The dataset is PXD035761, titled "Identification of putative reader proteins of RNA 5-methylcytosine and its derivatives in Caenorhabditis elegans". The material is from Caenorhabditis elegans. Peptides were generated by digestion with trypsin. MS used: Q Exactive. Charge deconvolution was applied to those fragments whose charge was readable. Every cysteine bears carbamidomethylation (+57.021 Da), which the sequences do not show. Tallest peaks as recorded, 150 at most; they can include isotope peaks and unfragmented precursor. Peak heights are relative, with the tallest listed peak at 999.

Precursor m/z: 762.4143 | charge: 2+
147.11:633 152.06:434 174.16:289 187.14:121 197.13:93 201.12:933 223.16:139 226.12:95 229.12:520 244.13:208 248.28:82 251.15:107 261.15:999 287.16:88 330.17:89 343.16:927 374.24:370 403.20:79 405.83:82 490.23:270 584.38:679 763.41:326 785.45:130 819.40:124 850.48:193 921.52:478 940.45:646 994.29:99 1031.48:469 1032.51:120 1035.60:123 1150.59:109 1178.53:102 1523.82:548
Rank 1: DINFLAHEPIINK (prob. 0.99)
PTMs: none
Formula: C70H110N18O20
Calculated monoisotopic mass: 1522.8144 Da
Matched intensity: 70%
From protein: Pescadillo homolog (lpd-7, Q95Y89)
Species: Caenorhabditis elegans
Precursor neutral mass: 1522.814 Da
Stretches of unproven order: D1-I2, H7-E8, P9-I10
Explained peaks:
y1: 147.11
y2: 261.15
y3: 374.24
y5: 584.38
y7: 850.48
y8: 921.52
b2: 229.12
b3: 343.16
b4: 490.23
b8: 940.45
b10: 1150.59
y2-NH3: 244.13
a2: 201.12
p: 1523.82